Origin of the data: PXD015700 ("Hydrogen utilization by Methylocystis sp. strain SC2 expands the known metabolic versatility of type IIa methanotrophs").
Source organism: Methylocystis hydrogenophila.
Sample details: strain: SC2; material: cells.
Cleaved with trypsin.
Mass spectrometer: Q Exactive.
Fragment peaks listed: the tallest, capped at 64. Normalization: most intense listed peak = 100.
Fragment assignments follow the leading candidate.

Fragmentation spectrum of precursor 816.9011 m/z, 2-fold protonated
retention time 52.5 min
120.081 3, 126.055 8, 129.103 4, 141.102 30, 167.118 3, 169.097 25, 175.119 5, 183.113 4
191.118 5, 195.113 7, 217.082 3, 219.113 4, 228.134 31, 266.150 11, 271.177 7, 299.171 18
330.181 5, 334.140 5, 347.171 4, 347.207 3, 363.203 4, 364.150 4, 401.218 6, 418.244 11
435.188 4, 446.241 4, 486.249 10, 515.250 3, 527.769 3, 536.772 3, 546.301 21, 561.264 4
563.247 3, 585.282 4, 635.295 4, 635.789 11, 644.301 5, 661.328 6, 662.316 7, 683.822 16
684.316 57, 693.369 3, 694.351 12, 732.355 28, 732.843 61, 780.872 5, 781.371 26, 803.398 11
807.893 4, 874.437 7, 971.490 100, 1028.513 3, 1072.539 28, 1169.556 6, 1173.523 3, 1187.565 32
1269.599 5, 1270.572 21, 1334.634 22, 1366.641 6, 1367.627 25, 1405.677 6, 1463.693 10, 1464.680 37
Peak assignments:
ion	m/z
y1	175.119
y3	347.207
y4	418.244
y6	546.301
y7	661.328
y8	732.355
y9	803.398
y10	874.437
y11	971.490
y11++	486.249
y12	1072.539
y12++	536.772
y13	1187.565
y14	1334.634
y15	1405.677
b3	228.134
b4	299.171
b5	446.241
b6	561.264
b7	662.316
y3-NH3	330.181
y4-NH3	401.218
y12-H2O++	527.769
y13-H2O	1169.556
y13-H2O++	585.282
b7-H2O	644.301
a4	271.177
prec-H2O++	807.893
internal PA-CO	141.102
internal PA	169.097
internal AF-CO	191.118
internal DT	217.082
internal AF	219.113
internal AFD	334.140
internal FDT	364.150
internal AFDT	435.188
F immonium	120.081
Rank 1: AGVAFDTPAAADGAATAR, 99%
Formula: C69H109N21O25
Bonds covered: 13 of 17
Order taken from the database: A1-V3, G13-A14, T16-A17